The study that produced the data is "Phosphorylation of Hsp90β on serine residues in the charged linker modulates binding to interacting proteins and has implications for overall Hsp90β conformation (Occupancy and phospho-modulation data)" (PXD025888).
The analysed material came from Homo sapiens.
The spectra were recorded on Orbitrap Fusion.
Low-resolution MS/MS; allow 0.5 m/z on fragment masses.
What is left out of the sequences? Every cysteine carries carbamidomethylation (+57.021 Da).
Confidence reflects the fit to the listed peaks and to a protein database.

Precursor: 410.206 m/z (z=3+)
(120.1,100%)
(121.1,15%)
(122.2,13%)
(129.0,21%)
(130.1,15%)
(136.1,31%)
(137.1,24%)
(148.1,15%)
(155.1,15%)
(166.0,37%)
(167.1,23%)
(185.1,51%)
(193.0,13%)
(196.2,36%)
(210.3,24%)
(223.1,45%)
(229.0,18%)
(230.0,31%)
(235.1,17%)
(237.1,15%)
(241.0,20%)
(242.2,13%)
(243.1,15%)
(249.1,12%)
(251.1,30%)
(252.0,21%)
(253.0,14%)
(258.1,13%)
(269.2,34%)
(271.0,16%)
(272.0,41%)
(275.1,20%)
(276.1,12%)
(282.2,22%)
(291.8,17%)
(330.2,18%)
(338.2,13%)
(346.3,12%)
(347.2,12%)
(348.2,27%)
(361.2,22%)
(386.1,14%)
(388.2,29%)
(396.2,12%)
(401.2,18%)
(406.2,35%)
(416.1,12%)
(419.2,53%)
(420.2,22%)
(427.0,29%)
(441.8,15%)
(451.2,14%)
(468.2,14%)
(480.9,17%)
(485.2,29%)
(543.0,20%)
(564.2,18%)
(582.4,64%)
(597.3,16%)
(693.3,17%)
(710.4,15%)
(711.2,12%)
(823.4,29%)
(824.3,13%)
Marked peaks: 185.1 y1, 348.2 y2, 485.2 y3, 582.4 y4, 291.8 y4^2, 710.4 y5, 823.4 y6, 480.9 y7^2, 269.2 b2, 406.2 b3, 330.2 y2-H2O, 468.2 y3-NH3, 251.1 b2-H2O or b4-H2O^2, 136.1 immonium Y, 824.3 y6 13C
Plausible peptides: {"MHHIQPHYR(+10)": "99%"}
Mods: a heavy SILAC label on R9
Theoretical neutral mass: 1227.5959 Da
Organism: Homo sapiens
Neutral mass: 1227.596 Da
Residues whose order the peaks leave open: M1-H2